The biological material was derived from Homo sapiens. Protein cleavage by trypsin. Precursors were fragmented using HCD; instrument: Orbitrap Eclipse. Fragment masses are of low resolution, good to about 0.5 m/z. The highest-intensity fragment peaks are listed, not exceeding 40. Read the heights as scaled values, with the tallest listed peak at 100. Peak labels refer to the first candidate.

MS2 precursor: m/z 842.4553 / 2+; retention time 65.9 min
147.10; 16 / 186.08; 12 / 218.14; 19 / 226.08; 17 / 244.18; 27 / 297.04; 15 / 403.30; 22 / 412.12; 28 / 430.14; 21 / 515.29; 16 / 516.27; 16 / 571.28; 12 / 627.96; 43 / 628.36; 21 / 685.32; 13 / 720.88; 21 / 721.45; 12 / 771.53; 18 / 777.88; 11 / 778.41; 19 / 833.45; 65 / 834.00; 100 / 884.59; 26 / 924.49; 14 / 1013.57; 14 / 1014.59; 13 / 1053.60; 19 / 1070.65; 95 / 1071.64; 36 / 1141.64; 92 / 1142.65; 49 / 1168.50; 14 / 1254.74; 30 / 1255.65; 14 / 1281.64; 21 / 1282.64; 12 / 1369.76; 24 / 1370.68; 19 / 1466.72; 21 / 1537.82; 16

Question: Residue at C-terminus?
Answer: That is lysine (K).

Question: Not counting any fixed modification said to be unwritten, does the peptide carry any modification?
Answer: Nope.

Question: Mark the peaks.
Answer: y1 147.10 | y2 218.14 | y4 403.30 | y5 516.27 | y7 771.53 | y8 884.59 | y9 1013.57 | y10 1070.65 | y11 1141.64 | y11^2+ 571.28 | y12 1254.74 | y12^2+ 627.96 | y13 1369.76 | y13^2+ 685.32 | y14^2+ 720.88 | y15^2+ 778.41 | b2 244.18 | b4 430.14 | b11 1168.50 | b12 1281.64 | b14 1466.72 | b15 1537.82 | y10-NH3 1053.60 | b2-H2O 226.08 | b3-H2O 297.04 | b4-H2O 412.12 | a5 515.29 | precursor-H2O^2+ 833.45 | y10 13C 1071.64 | y11 13C 1142.65 | y12 13C 1255.65 | b12 13C 1282.64 | y13 13C 1370.68

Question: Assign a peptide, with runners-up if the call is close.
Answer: ENADLAGELRVLGQAK
Estimated confidence: very high

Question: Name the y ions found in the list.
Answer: y1, y2, y4, y5, y7, y8, y9, y10, y11, y12, y13, y14 and y15.

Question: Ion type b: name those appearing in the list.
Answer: b2, b4, b11, b12, b14 and b15.